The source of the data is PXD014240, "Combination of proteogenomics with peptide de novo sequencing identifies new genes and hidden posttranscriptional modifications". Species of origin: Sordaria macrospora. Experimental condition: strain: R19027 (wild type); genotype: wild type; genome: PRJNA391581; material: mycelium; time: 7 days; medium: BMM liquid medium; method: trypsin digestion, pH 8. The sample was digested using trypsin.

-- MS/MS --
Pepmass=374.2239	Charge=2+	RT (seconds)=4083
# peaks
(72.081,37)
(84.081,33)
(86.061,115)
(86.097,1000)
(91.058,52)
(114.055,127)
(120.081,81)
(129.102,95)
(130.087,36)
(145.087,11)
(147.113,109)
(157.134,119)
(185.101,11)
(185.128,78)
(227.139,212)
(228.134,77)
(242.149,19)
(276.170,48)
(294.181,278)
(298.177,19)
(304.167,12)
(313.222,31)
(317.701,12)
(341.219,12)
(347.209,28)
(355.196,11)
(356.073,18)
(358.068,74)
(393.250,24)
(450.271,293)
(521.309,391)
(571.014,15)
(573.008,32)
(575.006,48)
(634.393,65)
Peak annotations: immonium L/I = 86.097; y5 = 521.309; y4 = 450.271; y2 = 294.181; b2 = 227.139; b1 = 114.055; internal-LA-28 = 157.134; a1 = 86.061; y1 = 147.113; y1-18 = 129.102; immonium F = 120.081; internal-LA = 185.128; internal-AGV = 228.134; y6 = 634.393; y2-18 = 276.170; immonium V = 72.081; y1-17 = 130.087; immonium K-17 = 84.081; y3 = 393.250; b3 = 298.177; internal-LAG = 242.149; internal-LAGV = 341.219; y6(2+) = 317.701; internal-GVF = 304.167; b4 = 355.196
Rank 1: (ac)-ALAGVFK
Certainty: very high
Formula: C36H58N8O9; Theoretical neutral mass: 746.4327 Da; Precursor error: +0.8 ppm; Bond coverage: 6 of 6; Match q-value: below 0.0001; Order not fixed by the main ion series: none